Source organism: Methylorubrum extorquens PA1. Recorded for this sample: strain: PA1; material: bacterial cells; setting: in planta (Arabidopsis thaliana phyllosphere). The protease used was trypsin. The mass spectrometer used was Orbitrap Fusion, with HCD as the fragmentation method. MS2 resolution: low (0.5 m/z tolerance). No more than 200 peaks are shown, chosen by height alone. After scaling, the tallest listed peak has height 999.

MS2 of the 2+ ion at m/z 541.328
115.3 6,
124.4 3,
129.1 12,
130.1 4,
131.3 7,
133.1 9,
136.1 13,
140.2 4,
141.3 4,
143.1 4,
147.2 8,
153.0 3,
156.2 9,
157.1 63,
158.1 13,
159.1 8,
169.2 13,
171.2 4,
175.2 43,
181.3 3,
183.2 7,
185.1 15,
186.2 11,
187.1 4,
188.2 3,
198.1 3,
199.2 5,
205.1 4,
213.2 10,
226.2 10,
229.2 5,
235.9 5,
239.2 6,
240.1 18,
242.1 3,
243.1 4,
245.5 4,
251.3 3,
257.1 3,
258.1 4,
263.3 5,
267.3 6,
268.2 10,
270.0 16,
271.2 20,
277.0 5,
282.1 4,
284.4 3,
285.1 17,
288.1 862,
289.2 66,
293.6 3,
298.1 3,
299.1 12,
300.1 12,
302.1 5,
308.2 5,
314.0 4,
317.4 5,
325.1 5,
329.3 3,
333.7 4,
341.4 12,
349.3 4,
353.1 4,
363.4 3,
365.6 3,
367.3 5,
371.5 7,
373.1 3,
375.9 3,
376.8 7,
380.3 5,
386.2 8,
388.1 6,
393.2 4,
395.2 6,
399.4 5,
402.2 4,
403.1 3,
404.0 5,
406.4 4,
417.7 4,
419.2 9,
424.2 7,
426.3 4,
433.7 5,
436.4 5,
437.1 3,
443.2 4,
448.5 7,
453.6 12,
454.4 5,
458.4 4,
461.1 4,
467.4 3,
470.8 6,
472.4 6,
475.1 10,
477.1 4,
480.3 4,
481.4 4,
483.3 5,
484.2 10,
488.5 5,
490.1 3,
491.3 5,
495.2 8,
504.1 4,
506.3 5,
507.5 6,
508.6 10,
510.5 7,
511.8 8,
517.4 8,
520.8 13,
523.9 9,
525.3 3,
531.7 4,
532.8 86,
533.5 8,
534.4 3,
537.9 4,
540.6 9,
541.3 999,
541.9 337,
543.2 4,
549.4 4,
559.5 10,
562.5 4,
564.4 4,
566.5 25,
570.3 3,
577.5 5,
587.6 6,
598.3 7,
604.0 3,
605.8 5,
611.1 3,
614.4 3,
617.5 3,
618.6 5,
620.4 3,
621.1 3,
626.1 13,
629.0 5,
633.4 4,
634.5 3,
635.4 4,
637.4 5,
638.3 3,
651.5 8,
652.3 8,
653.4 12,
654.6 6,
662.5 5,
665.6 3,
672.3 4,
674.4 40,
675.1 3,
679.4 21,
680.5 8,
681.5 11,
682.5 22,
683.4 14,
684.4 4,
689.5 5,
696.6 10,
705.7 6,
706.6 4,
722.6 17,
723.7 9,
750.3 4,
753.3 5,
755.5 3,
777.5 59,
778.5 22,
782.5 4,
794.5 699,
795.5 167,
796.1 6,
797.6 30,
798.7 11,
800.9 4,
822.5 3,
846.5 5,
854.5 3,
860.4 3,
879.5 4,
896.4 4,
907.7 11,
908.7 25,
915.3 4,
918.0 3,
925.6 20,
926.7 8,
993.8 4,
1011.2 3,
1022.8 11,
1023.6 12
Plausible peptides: {"RQPLAIDLR": "very strong, 99%"}
Calculated monoisotopic mass: 1080.6404 Da; Intensity explained: 45%; Cleavages seen: 6 of 8; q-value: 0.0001; Precursor neutral mass: 1080.641 Da; Order taken from the database: P3-A5
Matched peaks: 175.2 = y1, 288.1 = y2, 797.6 = y7, 925.6 = y8, 566.5 = b5, 679.4 = b6, 794.5 = b7, 157.1 = y1-18, 271.2 = y2-17, 682.5 = y6-18, 908.7 = y8-17, 777.5 = b7-17, 680.5 = b6 13C, 778.5 = b7-17 13C, 795.5 = b7 13C, 798.7 = y7 13C, 926.7 = y8 13C